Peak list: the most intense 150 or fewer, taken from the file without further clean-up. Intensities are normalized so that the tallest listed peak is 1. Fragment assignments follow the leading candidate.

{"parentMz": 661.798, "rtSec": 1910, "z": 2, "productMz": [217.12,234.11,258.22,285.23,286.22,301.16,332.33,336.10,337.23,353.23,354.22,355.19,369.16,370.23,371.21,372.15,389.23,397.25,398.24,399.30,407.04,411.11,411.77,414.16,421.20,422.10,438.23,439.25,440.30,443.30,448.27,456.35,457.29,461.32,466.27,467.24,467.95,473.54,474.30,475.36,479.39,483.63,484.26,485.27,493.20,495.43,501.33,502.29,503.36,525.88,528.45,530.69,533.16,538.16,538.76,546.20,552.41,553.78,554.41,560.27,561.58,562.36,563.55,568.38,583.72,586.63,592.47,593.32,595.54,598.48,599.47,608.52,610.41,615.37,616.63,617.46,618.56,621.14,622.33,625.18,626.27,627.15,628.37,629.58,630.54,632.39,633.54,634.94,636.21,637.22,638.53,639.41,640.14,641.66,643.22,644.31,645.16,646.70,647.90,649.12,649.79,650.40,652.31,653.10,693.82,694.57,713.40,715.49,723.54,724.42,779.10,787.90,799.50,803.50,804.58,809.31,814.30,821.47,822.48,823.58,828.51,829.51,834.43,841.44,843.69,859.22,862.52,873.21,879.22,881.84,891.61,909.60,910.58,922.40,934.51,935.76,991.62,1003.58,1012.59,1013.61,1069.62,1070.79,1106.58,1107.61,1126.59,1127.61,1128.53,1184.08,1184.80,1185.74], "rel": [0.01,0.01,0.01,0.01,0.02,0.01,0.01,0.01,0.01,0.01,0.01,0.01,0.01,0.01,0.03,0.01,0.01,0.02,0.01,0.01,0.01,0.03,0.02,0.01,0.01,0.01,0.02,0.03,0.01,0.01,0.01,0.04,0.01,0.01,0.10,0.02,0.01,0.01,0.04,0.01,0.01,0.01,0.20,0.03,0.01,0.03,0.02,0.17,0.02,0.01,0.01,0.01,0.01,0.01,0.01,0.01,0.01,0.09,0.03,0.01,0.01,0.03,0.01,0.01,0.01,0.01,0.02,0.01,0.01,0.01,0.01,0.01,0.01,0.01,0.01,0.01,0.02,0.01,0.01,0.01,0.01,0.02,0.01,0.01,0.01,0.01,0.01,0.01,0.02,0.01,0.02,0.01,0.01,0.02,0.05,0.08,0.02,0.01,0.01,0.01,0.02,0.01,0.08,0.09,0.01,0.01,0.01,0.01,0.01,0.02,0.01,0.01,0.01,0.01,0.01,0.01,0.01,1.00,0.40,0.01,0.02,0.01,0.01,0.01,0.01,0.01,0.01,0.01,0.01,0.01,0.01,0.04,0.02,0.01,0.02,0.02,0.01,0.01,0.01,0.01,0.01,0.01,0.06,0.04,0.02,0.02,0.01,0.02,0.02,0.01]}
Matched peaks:
371.21,b4-H2O+
474.30,a5+
484.26,b5-H2O+
495.43,y4+
502.29,b5+
503.36,b5+ isotope
553.78,y10++
618.56,y11++
653.10,parent-H2O++
821.47,y7+
822.48,y7+ isotope
828.51,b8+
829.51,b8+ isotope
934.51,y8+
1106.58,y10+
1107.61,y10+ isotope
Proposed peptides:
- SEN(+0.98)GIPNDYNAK, high, 95%
Explained intensity: 56%; Backbone bonds with an ion: 5 of 11; Stretches of unproven order: N3-G4, P6-D8, Y9-K12

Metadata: The biological material was derived from Clostridioides difficile 050-P50-2011. Sample conditions: material: cells (cytoplasmic proteome); genotype: wild type; treatment: high iron; dose: 15 µM iron; time: exponential growth phase; medium: Clostridium difficile minimal medium (CDMM). Protease: trypsin. Fragmentation by CID; spectra measured on LTQ Orbitrap Elite. The fragment scans are low resolution (about ±0.5 m/z).